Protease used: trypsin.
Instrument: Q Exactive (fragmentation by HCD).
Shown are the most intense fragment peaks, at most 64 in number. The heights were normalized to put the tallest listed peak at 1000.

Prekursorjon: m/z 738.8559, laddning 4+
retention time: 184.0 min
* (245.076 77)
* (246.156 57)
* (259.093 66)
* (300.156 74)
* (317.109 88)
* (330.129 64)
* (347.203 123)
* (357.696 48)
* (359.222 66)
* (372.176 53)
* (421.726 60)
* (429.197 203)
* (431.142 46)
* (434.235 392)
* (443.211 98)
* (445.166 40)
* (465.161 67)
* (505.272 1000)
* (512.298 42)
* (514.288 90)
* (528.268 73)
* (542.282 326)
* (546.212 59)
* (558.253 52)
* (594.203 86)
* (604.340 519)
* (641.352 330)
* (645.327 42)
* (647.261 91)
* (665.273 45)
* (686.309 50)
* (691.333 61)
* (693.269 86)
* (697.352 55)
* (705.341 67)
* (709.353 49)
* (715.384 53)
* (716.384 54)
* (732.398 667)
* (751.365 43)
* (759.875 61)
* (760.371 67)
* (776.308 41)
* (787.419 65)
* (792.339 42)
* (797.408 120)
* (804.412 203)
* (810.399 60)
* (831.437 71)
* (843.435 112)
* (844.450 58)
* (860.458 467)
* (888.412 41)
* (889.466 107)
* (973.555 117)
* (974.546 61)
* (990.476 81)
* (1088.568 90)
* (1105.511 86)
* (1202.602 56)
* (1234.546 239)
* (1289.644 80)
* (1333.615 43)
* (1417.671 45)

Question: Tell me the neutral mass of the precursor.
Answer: The m/z less the proton mass (1.00728), all multiplied by 4, is 2951.394 Da.

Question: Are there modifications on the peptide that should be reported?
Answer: No modification to report.

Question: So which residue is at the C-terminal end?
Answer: Arginine [R].

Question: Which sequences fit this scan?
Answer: VAEEIVYGEDEVTTGASNDLQQVASTAR
Estimated probability: 0.99

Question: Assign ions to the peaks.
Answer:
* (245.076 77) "int(ED)"
* (246.156 57) "y2"
* (259.093 66) "int(EE)"
* (300.156 74) "b3"
* (317.109 88) "int(SND)"
* (330.129 64) "int(AEE)"
* (347.203 123) "y3"
* (357.696 48) "y7-18^2+"
* (359.222 66) "?"
* (372.176 53) "int(EEI)"
* (421.726 60) "y8-18^2+"
* (429.197 203) "b4"
* (431.142 46) "int(GEDE)"
* (434.235 392) "y4"
* (443.211 98) "int(AEEI)"
* (445.166 40) "?"
* (465.161 67) "int(YGED)"
* (505.272 1000) "y5"
* (512.298 42) "?"
* (514.288 90) "a5"
* (528.268 73) "?"
* (542.282 326) "b5"
* (546.212 59) "?"
* (558.253 52) "?"
* (594.203 86) "?"
* (604.340 519) "y6"
* (641.352 330) "b6"
* (645.327 42) "y12^2+"
* (647.261 91) "?"
* (665.273 45) "?"
* (686.309 50) "?"
* (691.333 61) "?"
* (693.269 86) "?"
* (697.352 55) "?"
* (705.341 67) "?"
* (709.353 49) "y14^2+"
* (715.384 53) "?"
* (716.384 54) "?"
* (732.398 667) "y7"
* (751.365 43) "y15-17^2+"
* (759.875 61) "y15^2+"
* (760.371 67) "y15^2+ 13C"
* (776.308 41) "?"
* (787.419 65) "?"
* (792.339 42) "?"
* (797.408 120) "?"
* (804.412 203) "b7"
* (810.399 60) "y16^2+"
* (831.437 71) "?"
* (843.435 112) "?"
* (844.450 58) "?"
* (860.458 467) "y8"
* (888.412 41) "?"
* (889.466 107) "?"
* (973.555 117) "?"
* (974.546 61) "?"
* (990.476 81) "b9"
* (1088.568 90) "y10"
* (1105.511 86) "b10"
* (1202.602 56) "y11"
* (1234.546 239) "b11"
* (1289.644 80) "y12"
* (1333.615 43) "b12"
* (1417.671 45) "?"

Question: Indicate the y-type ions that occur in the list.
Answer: y2, y3, y4, y5, y6, y7, y8, y10, y11, y12, y14, y15 and y16.

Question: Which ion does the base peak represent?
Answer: m/z 505.272, ion y5, the last 5 residues (ASTAR), charge 1+.